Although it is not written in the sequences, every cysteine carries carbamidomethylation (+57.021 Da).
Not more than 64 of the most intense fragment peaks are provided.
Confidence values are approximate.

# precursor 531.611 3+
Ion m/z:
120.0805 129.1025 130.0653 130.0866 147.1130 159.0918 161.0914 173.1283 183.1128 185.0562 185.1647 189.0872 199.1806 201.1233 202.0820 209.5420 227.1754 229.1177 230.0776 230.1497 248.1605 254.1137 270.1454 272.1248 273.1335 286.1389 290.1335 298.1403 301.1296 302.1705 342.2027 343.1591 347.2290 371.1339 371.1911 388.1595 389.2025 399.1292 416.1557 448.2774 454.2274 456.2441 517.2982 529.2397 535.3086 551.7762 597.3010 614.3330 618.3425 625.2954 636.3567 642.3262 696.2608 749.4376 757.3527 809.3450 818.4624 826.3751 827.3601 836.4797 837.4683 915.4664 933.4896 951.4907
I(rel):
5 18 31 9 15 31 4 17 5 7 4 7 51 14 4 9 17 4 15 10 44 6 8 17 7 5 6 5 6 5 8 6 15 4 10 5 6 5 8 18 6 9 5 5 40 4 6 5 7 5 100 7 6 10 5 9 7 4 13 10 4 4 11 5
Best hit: LLDNWDSLTSTVTK
Chance of being right: 99%
Modified residues: none; Calculated monoisotopic mass: 1591.8094 Da; Bond coverage: 12 of 13; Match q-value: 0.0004; Observed mass: 1591.811 Da
Assigned peaks: 147.1130 (y(1)+), 248.1605 (y(2)+), 347.2290 (y(3)+), 448.2774 (y(4)+), 535.3086 (y(5)+), 636.3567 (y(6)+), 749.4376 (y(7)+), 836.4797 (y(8)+), 227.1754 (b(2)+), 342.2027 (b(3)+), 456.2441 (b(4)+), 642.3262 (b(5)+), 757.3527 (b(6)+), 129.1025 (y(1)-H2O+), 130.0866 (y(1)-NH3+), 230.1497 (y(2)-H2O+), 517.2982 (y(5)-H2O+), 618.3425 (y(6)-H2O+), 818.4624 (y(8)-H2O+), 933.4896 (y(9)-H2O+), 625.2954 (b(5)-NH3+), 826.3751 (b(7)-H2O+), 827.3601 (b(7)-NH3+), 199.1806 (a(2)+), 614.3330 (a(5)+), 161.0914 (int TS-CO), 173.1283 (int SL-CO), 183.1128 (int SL-H2O), 189.0872 (int TS), 201.1233 (int SL), 202.0820 (int DN-CO), 229.1177 (int LD), 230.0776 (int DN), 272.1248 (int TST-H2O), 273.1335 (int NW-CO), 290.1335 (int TST), 301.1296 (int NW), 302.1705 (int SLT), 343.1591 (int LDN), 389.2025 (int SLTS), 416.1557 (int DNW), 529.2397 (int LDNW), 159.0918 (immonium W)

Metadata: Source species: Ursus arctos arctos. EDTA plasma denatured with deoxycholate, reduced, alkylated, 50K MWCO filtration, permeate trypsin digested, StageTip desalted; nanoLC (C18, 60 min gradient) Q Exactive HF, data-dependent top-20 HCD, positive mode. Proteolytic enzyme: trypsin. Instrument used: Q Exactive HF. Fragmentation used: HCD.